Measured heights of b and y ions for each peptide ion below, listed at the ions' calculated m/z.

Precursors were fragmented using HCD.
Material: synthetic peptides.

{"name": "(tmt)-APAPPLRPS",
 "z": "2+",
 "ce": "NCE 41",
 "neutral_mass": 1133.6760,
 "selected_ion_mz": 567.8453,
 "mz": [469.30, 301.21, 834.48, 666.39, 203.10, 466.80, 398.26, 569.34, 333.70, 737.43, 359.20, 776.49, 566.35, 515.32, 285.17, 472.29],
 "i": [1000, 690, 600, 250, 240, 180, 110, 110, 80, 60, 50, 50, 40, 30, 20, 20],
 "annotation": ["b3", "b1", "y8", "y6", "y2", "b7++", "b2", "y5", "y6++", "y7", "y3", "b6", "b4", "b8++", "y5++", "y4"]}

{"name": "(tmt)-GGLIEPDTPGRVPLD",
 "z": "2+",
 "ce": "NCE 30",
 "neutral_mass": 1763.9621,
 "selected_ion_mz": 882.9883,
 "mz": [854.47, 911.50, 699.42, 457.30, 570.38, 661.87, 711.40, 816.47, 1066.55, 344.18, 753.43, 287.19, 1012.55, 1195.60],
 "i": [1000, 846, 769, 385, 385, 385, 308, 308, 308, 154, 154, 77, 77, 77],
 "annotation": ["y8", "b7", "b5", "b3", "b4", "b11++", "b12++", "b14++", "y10", "y3", "y7", "b1", "b8", "y11"]}

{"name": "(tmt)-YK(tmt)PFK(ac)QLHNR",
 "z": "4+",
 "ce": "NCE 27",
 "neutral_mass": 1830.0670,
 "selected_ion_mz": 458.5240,
 "mz": [426.22, 646.89, 582.86, 497.81, 539.30, 667.36, 375.75, 703.43, 289.16, 388.91, 213.61, 552.99, 514.98, 175.12, 270.16, 334.19, 419.24],
 "i": [1000, 970, 850, 610, 590, 380, 330, 270, 230, 230, 210, 170, 140, 110, 100, 80, 80],
 "annotation": ["y3", "b6++", "b5++", "b4++", "y4", "y5", "b2++", "b7++", "y2", "b5+++", "y3++", "b9+++", "b8+++", "y1", "y4++", "y5++", "y6++"]}

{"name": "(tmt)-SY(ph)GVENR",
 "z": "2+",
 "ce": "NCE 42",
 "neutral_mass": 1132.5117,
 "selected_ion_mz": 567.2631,
 "mz": [175.12, 289.16, 617.25, 716.32, 845.36, 317.20, 418.20, 560.23, 574.29, 517.27],
 "i": [1000, 870, 490, 410, 270, 180, 170, 140, 80, 60],
 "annotation": ["y1", "y2", "b3", "b4", "b5", "b1", "y3", "b2", "y5", "y4"]}

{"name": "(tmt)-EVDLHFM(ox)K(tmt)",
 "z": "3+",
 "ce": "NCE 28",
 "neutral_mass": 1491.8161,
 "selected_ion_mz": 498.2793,
 "mz": [573.31, 460.76, 412.23, 686.39, 670.38, 404.22, 523.31, 376.28, 485.76, 335.69, 823.45, 559.28, 359.21],
 "i": [1000, 910, 400, 330, 310, 180, 150, 130, 100, 80, 70, 40, 20],
 "annotation": ["b3", "y5++", "b5++", "b4", "y3", "y4++", "y2", "y1", "b6++", "y3++", "b5", "b7++", "b1"]}

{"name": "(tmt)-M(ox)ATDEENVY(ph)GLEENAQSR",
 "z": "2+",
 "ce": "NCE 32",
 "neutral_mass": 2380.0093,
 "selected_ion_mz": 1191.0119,
 "mz": [704.33, 575.29, 664.32, 1246.51, 1003.48, 377.21, 175.12, 1717.71, 1459.62, 833.37, 1036.45, 262.15, 461.25, 793.36, 922.40, 1135.51, 390.21, 448.24, 549.29, 1345.58, 1588.66, 946.46, 1933.78, 1378.54, 1548.65],
 "i": [1000, 950, 840, 700, 680, 630, 610, 560, 510, 460, 440, 430, 400, 400, 370, 360, 280, 280, 230, 230, 200, 160, 160, 150, 120],
 "annotation": ["y6", "y5", "b4", "y10", "y9", "b1", "y1", "y14", "y12", "y7", "b7", "y2", "y4", "b5", "b6", "b8", "y3", "b2", "b3", "y11", "y13", "y8", "y16", "b9", "b11"]}

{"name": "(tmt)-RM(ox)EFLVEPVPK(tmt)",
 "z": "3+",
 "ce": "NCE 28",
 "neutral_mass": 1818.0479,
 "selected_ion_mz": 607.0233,
 "mz": [473.33, 575.81, 669.45, 237.17, 511.29, 673.87, 624.34, 461.75, 335.23, 376.28, 331.68, 572.40, 1150.61, 405.21, 798.49, 399.75, 922.50, 1021.57, 286.70, 897.56],
 "i": [1000, 650, 280, 210, 180, 180, 170, 120, 90, 50, 40, 40, 40, 30, 30, 20, 20, 20, 10, 10],
 "annotation": ["y2", "b7++", "y4", "y2++", "b6++", "b9++", "b8++", "b5++", "y4++", "y1", "b3++", "y3", "b7", "b4++", "y5", "y5++", "b5", "b6", "y3++", "y6"]}

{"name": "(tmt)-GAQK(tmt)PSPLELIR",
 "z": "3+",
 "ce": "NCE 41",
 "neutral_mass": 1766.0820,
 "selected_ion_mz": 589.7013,
 "mz": [683.91, 175.12, 924.55, 422.28, 514.32, 619.39, 740.47, 401.29, 486.29, 740.96, 358.23, 287.19, 827.50, 288.20, 641.41, 530.33, 705.44, 843.55, 470.80, 562.85, 643.41, 1027.63, 1124.68],
 "i": [1000, 840, 750, 600, 540, 410, 370, 310, 260, 200, 160, 120, 100, 80, 80, 60, 60, 50, 40, 40, 40, 30, 30],
 "annotation": ["b9++", "y1", "y8", "b4++", "b6++", "b8++", "y6", "y3", "b3", "y11++", "b2", "b1", "y7", "y2", "y9++", "y4", "y10++", "b4", "b5++", "b7++", "y5", "b6", "b7"]}